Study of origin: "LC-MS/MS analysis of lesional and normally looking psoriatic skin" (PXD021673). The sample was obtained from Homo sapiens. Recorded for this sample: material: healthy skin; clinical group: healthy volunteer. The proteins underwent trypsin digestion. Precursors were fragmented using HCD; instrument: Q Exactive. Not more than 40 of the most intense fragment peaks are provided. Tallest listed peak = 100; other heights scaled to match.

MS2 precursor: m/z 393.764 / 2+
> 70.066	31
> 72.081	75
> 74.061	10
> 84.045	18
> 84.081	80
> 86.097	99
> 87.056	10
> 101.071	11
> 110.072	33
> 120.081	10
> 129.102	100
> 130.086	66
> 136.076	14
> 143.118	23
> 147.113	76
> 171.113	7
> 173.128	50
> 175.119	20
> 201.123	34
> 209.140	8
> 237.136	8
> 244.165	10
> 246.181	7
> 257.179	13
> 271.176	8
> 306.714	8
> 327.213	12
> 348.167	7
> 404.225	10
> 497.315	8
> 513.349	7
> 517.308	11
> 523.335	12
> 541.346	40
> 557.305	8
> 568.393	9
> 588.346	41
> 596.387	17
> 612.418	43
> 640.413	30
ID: GLRITVK
Probability correct: 90%
Close rivals: -
Formula: C35H67N11O9
Calculated mass: 785.5123 Da
Intensity explained: 72%
Bond coverage: 4 of 6
Protein's organism: Homo sapiens
Measured neutral mass: 785.513 Da
Stretches of unproven order: G1-L2, I4-T5
Fragment matches: 72.08 [V immonium], 74.06 [T immonium], 84.08 [K-17 immonium], 86.10 [L/I immonium], 129.10 [y1-18], 130.09 [y1-17], 143.12 [a2], 147.11 [y1], 171.11 [b2], 173.13 [int. TV-28], 201.12 [int. TV], 246.18 [y2], 271.18 [b5^2+], 327.21 [b3], 513.35 [a5], 523.34 [b5-18], 541.35 [b5], 612.42 [a6], 640.41 [b6]